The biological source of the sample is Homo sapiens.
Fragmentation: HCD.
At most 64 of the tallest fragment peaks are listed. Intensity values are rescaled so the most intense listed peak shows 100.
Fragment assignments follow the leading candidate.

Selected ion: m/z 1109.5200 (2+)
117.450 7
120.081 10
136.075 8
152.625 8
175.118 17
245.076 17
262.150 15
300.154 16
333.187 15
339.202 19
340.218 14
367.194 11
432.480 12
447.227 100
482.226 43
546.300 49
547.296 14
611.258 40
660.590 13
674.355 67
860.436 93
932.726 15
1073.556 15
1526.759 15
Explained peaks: 175.118 (y(1)) | 262.150 (y(2)) | 333.187 (y(3)) | 447.227 (y(4)) | 546.300 (y(5)) | 674.355 (y(6)) | 860.436 (y(7)) | 1073.556 (y(9)) | 367.194 (b(4)) | 482.226 (b(5)) | 611.258 (b(6)) | 339.202 (a(4)) | 245.076 (internal-DE) | 300.154 (internal-ALD) | 136.075 (immonium Y)
Top candidate: (-17.03)-QAALDEYEELNVWQVNASR (99%)
Formula: C97H144N26O34 | Theoretical neutral mass: 2217.0338 Da | Error: -3.8 ppm | Intensity explained: 83% | Protein match: DNA replication licensing factor MCM7 (MCM7, P33993) | Residues: 695-713 | Organism: Homo sapiens